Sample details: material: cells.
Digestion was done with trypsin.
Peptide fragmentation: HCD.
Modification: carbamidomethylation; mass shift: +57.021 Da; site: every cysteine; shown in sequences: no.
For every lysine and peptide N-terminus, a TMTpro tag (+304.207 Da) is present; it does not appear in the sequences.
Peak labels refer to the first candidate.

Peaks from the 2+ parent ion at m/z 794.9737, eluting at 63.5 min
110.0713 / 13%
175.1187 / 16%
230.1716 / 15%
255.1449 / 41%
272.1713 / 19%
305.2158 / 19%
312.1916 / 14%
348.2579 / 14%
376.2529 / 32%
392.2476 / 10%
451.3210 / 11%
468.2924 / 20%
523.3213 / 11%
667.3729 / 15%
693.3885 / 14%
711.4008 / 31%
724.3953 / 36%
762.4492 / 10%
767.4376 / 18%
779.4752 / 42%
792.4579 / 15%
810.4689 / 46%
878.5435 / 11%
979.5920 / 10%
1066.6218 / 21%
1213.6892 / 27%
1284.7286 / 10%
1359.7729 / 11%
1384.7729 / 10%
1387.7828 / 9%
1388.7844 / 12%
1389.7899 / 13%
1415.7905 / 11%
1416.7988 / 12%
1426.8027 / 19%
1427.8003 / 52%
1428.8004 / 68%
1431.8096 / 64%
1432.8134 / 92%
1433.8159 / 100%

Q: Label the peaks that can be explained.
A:
| m/z | ion |
|---|---|
| 810.4689 | b5 |
| 779.4752 | y7 |
| 255.1449 | y2-17 |
| 376.2529 | b1 |
| 711.4008 | b4 |
| 1213.6892 | y11 |
| 1066.6218 | y10 |
| 468.2924 | y4 |
| 272.1713 | y2 |
| 305.2158 | cleaved tag |
| 175.1187 | y1 |
| 792.4579 | b5-18 |
| 693.3885 | b4-18 |
| 348.2579 | a1 |
| 312.1916 | int. PLT |
| 523.3213 | b2 |
| 878.5435 | y8 |
| 979.5920 | y9 |
| 762.4492 | y7-17 |

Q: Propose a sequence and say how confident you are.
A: AFSTVPLTPVPR (confidence 0.99)

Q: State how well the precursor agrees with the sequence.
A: Theory gives m/z 794.9727; the error is then +1.2 ppm.